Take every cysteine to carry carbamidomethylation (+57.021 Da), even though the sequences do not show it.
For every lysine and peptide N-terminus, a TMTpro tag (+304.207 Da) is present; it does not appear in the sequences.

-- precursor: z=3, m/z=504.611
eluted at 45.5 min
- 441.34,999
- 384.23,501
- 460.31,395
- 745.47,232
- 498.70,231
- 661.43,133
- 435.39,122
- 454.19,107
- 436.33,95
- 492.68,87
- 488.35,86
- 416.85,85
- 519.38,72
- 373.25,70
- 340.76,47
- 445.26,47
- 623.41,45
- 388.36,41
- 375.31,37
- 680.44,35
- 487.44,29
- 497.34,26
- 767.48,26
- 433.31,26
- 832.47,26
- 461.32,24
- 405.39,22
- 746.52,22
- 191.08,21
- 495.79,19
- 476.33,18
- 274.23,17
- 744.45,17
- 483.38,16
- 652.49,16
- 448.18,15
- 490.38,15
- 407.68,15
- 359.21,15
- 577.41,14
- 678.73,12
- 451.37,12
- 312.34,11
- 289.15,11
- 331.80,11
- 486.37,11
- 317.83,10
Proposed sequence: VDPESGKGD
Match probability: 0.99
Mods: only the fixed ones; Calculated mass: 1510.8124 Da; Share of listed intensity explained: 44%; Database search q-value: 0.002; Neutral mass: 1510.811 Da; Peptide ends: one end was not made by the enzyme; Residues the ladder does not order: V1-D2, P3-E4, G8-D9
Annotated peaks:
- 441.34,999 ?
- 384.23,501 y5²⁺
- 460.31,395 ?
- 745.47,232 b4
- 498.70,231 parent-H2O³⁺
- 661.43,133 b7²⁺
- 435.39,122 ?
- 454.19,107 ?
- 436.33,95 ?
- 492.68,87 ?
- 488.35,86 y7-H2O²⁺
- 416.85,85 b5²⁺
- 519.38,72 b2
- 373.25,70 b4²⁺
- 340.76,47 y4²⁺
- 445.26,47 b6²⁺
- 623.41,45 y3
- 388.36,41 ?
- 375.31,37 y5-H2O²⁺
- 680.44,35 y4
- 487.44,29 ?
- 497.34,26 y7²⁺
- 767.48,26 y5
- 433.31,26 ?
- 832.47,26 b5
- 461.32,24 ?
- 405.39,22 ?
- 746.52,22 b4 isotope
- 191.08,21 y2
- 495.79,19 ?
- 476.33,18 ?
- 274.23,17 ?
- 744.45,17 ?
- 483.38,16 ?
- 652.49,16 ?
- 448.18,15 ?
- 490.38,15 ?
- 407.68,15 ?
- 359.21,15 ?
- 577.41,14 ?
- 678.73,12 ?
- 451.37,12 ?
- 312.34,11 ?
- 289.15,11 ?
- 331.80,11 ?
- 486.37,11 ?
- 317.83,10 ?

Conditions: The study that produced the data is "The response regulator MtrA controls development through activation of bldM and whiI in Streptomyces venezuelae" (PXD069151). The origin of the sample is Streptomyces venezuelae. Mycelium from 5-day agar colonies lysed (SDS, French press, boiling), methanol/chloroform precipitated, trypsin digested, TMT16plex (12 channels) labelled, pooled, high-pH reversed-phase fractionated, analysed on Orbitrap Eclipse with RTS. The sample: strain: NRRL B-65442; material: mycelium from agar colonies; time: 5 days; mixed channels: wild type and mtrA deletion, each on MYM agar and R2YE agar; genome: NZ_CP018074.1. For digestion, trypsin was used. Which instrument and fragmentation? Orbitrap Eclipse and CID. Fragment m/z values are accurate only to about 0.5.